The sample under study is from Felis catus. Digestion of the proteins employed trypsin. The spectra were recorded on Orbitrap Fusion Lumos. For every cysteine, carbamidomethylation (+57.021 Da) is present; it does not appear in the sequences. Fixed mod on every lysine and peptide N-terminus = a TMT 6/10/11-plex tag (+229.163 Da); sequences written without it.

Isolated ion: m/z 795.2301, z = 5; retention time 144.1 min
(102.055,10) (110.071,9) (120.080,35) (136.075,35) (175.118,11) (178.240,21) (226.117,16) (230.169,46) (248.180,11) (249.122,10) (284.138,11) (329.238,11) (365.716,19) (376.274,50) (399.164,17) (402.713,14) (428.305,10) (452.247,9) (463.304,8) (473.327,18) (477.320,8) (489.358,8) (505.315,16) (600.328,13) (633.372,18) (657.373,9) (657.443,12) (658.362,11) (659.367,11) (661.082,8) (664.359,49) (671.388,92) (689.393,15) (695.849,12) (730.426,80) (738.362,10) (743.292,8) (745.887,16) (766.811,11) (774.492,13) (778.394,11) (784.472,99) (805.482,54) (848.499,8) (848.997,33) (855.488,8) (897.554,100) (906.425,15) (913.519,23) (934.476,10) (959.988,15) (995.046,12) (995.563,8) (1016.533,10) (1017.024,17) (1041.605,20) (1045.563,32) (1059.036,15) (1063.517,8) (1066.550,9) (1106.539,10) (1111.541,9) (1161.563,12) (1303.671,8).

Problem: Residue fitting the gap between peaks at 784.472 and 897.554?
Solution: The residue matching the gap of 113.082 is leucine or isoleucine (L/I), residue mass 113.084.

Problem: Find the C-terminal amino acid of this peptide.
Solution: Lysine (K)

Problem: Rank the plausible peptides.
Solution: VVQDLIPWDAGTDSGVTYESPNKPTIPQEK (99%)

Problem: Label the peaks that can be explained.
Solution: y_1+ (376.274) | y_2+ (505.315) | y_3+ (633.372) | y_4+ (730.426) | y_4++ (365.716) | y_7+ (1041.605) | y_10++ (805.482) | y_11++ (848.997) | y_12++ (913.519) | y_13++ (995.046) | y_20++ (1303.671) | b_1+ (329.238) | b_2+ (428.305) | b_4+ (671.388) | b_5+ (784.472) | b_6+ (897.554) | internal-PQ (226.117) | internal-PW (284.138) | internal-PWD (399.164) | immonium E (102.055) | immonium Y (136.075) | intact tag (230.169) | y_13++ M+1 (995.563)

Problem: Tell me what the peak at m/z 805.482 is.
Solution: The ion y_10++ gives the peak at m/z 805.482; it corresponds to the last 10 residues (PNKPTIPQEK), charge 2+.

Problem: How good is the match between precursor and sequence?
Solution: The m/z should be 795.2300 in theory, so the error is +0.1 ppm.

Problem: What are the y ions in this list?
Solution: y1, y2, y3, y4, y7, y10, y11, y12, y13 and y20.